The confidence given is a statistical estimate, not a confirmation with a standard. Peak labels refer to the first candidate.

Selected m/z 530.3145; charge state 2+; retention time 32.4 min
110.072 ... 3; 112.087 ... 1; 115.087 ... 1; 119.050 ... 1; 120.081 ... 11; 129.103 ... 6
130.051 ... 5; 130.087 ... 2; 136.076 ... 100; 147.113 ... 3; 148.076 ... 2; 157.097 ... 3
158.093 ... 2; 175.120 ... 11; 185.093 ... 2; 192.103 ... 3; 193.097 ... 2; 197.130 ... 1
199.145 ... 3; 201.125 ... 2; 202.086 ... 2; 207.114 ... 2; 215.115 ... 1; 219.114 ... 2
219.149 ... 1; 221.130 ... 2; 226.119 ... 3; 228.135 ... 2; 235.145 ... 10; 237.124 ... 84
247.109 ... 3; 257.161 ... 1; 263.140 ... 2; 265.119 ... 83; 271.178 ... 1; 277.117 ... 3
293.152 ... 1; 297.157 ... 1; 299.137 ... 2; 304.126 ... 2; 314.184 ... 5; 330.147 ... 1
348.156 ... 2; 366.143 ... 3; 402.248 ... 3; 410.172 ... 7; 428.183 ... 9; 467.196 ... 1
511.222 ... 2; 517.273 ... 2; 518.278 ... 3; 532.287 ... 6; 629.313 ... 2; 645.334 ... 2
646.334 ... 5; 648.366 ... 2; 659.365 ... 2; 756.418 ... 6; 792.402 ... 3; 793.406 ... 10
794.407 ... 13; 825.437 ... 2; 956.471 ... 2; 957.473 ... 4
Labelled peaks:
147.113: y1 +K
648.366: y5
157.097: b2 +VG
228.135: b3 +A
130.087: y1-NH3
257.161: y2-H2O
129.103: a2
Putative peptide: VGAAILIM[Oxidation]QK
P(correct): 0.90
PTMs: oxidation on M8
Monoisotopic mass: 1058.6158 Da
Precursor mass error: -1.3 ppm
Bond coverage: 4 of 9
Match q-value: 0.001

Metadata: The proteins underwent trypsin digestion. Fragmentation method: HCD.